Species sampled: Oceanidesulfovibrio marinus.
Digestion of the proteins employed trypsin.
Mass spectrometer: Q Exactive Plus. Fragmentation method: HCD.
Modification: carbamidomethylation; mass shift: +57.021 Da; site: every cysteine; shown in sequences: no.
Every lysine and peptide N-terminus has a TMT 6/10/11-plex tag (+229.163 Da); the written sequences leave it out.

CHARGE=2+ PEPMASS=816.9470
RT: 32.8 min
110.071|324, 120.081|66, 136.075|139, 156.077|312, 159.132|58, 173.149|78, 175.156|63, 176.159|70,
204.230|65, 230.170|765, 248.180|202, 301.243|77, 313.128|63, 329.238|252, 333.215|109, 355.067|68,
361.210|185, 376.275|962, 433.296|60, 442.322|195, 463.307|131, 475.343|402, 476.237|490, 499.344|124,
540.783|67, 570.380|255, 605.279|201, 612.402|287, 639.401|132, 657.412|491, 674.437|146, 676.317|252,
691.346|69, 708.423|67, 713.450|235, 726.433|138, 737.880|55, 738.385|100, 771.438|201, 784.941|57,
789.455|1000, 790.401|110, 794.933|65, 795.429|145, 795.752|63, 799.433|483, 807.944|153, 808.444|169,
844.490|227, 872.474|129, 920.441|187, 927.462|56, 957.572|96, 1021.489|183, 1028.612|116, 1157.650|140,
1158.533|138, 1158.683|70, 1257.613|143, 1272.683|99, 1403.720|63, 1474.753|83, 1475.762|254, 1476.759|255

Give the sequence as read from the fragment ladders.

The neutral mass is 1631.879 Da for the 2+ precursor at m/z 816.9470.

Here is the y series, read from the C-terminus and starting from water plus a proton (19.018):
y1 376.275: +357.257 = K(+229.16)
y2 475.343: +99.068 = V
y3 612.402: +137.059 = H
y4 713.450: +101.048 = T
y5 844.490: +131.040 = M
y6 957.572: +113.082 = L/I
y7 1028.612: +71.040 = A
y8 1157.650: +129.038 = E
y9 1272.683: +115.033 = D
Taking the last y ion from MH+ leaves 360.20 = M with the terminal +229.16

b ions: N-terminus first, starting mass one proton (1.007):
b1 361.210: +360.203 = M with the terminal +229.16
b2 476.237: +115.027 = D
b3 605.279: +129.042 = E
b4 676.317: +71.038 = A
b6 920.441: +244.124 = maybe F + P, or L/I + M; order not shown
b7 1021.489: +101.048 = T
b9 1257.613: +236.124 = maybe H + V; order not shown
Whole peptide (MH+, less water) minus the last b ion: 357.26 = K(+229.16)

We match the spectrum to MDEAIMTHVK, calculated mass 1631.878 Da. Caveat: nothing in these steps tells L from I.

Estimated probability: 99%
Interpreted peaks: 376.275 -> y1, 475.343 -> y2, 612.402 -> y3, 713.450 -> y4, 844.490 -> y5, 957.572 -> y6, 1028.612 -> y7, 1157.650 -> y8, 1272.683 -> y9, 361.210 -> b1, 476.237 -> b2, 605.279 -> b3, 676.317 -> b4, 920.441 -> b6, 1021.489 -> b7, 1257.613 -> b9, 333.215 -> a1, 807.944 -> precursor-H2O^2, 110.071 -> H immonium, 230.170 -> tag ion, 808.444 -> precursor-H2O^2 13C